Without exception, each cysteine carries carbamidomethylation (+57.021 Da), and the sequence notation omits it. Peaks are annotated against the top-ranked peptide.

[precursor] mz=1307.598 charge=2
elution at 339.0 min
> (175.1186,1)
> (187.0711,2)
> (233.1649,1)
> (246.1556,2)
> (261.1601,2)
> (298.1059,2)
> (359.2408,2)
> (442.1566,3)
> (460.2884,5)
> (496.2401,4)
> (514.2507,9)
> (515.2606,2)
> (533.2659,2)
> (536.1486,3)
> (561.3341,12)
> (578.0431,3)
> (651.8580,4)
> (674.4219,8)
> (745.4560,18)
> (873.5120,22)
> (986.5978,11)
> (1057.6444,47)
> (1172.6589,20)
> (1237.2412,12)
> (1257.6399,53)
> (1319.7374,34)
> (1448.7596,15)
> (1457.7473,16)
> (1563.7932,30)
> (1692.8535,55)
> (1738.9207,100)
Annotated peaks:
y1 +R 175.1186
y2 +A 246.1556
y3 +L 359.2408
y4 +T 460.2884
y5 +T 561.3341
y6 +L 674.4219
y7 +A 745.4560
y8 +Q 873.5120
y9 +L 986.5978
y10 +A 1057.6444
y11 +D 1172.6589
y12 +F 1319.7374
y13 +E 1448.7596
y14 +D 1563.7932
y15 +E 1692.8535
y12-NH3 2+ 651.8580
b5-H2O 442.1566
int GE 187.0711
Assignment: SGEGEGEEFEDEFDALQALTTLAR - almost certain, 99%
Chemical formula: C111H168N28O45
Bonds covered: 15 of 23
Protein match: Transportin-3 (BN1205_081450, V4ZEH7)
Residues: 467-490
Neutral mass: 2613.181 Da
Order taken from the database: S1-F9

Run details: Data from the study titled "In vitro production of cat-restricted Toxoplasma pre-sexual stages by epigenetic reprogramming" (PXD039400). The study covers Homo sapiens and Toxoplasma gondii RH. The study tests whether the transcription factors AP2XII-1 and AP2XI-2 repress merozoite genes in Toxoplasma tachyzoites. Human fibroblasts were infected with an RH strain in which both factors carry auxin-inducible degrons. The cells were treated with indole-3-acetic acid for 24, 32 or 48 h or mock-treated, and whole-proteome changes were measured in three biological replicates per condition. Recorded for this sample: strain: RH AP2XII-1 mAID / AP2XI-2 mAID; material: infected human foreskin fibroblast cells; genotype: AP2XII-1 and AP2XI-2 conditional double knockdown (auxin-inducible degron); treatment: indole-3-acetic acid (AP2 depletion); time: 48 h; medium: DMEM with 10% fetal bovine serum. Enzymatic digestion was performed using trypsin. What were the spectra measured on? Q Exactive HF.